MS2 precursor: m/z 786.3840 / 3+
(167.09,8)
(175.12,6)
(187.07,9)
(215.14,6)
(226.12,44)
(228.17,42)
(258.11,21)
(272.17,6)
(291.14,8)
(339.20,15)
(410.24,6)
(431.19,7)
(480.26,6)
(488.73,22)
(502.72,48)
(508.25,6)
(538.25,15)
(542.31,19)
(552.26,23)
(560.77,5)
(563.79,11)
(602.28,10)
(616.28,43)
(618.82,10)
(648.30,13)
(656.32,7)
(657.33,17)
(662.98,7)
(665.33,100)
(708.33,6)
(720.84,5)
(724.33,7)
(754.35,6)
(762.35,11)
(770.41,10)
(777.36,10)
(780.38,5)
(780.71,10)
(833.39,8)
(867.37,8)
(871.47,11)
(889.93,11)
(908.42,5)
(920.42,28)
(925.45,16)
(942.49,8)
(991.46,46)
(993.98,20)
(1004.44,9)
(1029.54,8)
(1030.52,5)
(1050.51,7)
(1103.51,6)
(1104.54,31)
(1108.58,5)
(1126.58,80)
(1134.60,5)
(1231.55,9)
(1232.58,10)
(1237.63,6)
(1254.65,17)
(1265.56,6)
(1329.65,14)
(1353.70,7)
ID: DAALHAAC[Carbamidomethyl]H[Carbamidomethyl]VQPSATLDAAQPR
Probability: 60%
Annotated peaks: 175.12 is y1, 272.17 is y2, 542.31 is y5, 657.33 is y6, 770.41 is y7, 871.47 is y8, 942.49 is y9, 1029.54 is y10, 1126.58 is y11, 563.79 is y11^2+, 1254.65 is y12, 1353.70 is y13, 889.93 is y16^2+, 925.45 is y17^2+, 993.98 is y18^2+, 1050.51 is y19^2+, 187.07 is b2, 258.11 is b3, 508.25 is b5, 1004.44 is b9, 502.72 is b9^2+, 1103.51 is b10, 552.26 is b10^2+, 1231.55 is b11, 616.28 is b11^2+, 708.33 is b13^2+, 908.42 is b17^2+, 1108.58 is y11-H2O, 1237.63 is y12-NH3, 618.82 is y12-H2O^2+, 480.26 is a5, 780.38 is precursor-H2O^3+, 780.71 is precursor-NH3^3+, 215.14 is TL internal, 226.12 is QP internal

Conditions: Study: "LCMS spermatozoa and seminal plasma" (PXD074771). The sample material stems from Equus caballus. Digestion: trypsin. MS/MS on Q Exactive HF, fragmentation by HCD.